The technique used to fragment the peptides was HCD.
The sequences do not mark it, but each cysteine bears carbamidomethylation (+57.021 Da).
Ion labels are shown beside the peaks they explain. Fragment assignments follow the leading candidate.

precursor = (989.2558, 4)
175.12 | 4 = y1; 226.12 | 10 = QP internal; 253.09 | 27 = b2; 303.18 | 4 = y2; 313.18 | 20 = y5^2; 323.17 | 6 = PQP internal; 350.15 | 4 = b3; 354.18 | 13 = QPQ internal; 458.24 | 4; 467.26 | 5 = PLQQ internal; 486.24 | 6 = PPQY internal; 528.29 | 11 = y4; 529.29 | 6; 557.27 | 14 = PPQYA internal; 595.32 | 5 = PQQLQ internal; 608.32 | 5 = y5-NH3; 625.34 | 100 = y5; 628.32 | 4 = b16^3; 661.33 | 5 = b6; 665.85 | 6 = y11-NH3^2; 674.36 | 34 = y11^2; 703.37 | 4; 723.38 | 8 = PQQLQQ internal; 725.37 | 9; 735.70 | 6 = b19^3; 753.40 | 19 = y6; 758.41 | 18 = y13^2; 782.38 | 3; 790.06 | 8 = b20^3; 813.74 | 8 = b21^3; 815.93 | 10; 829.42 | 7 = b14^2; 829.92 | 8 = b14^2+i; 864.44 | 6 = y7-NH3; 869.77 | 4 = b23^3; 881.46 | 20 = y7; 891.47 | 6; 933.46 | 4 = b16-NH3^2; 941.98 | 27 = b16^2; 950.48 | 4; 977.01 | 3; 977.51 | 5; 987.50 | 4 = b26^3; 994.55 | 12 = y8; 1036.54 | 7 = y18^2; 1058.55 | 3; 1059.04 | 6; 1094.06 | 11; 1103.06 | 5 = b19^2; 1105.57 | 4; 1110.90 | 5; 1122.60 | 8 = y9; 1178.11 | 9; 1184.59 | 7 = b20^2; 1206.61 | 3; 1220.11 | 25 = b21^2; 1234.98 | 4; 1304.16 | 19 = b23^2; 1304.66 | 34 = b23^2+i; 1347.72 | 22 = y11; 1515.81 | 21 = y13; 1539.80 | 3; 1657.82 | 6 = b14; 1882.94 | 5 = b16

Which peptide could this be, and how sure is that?
1. DHPPTLPLQQHQHQPQPPQYAPAPQQLQQPPQQR (almost certain, 99%)

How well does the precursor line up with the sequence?
Taking 989.2531 as the calculated m/z, the error equals +2.7 ppm.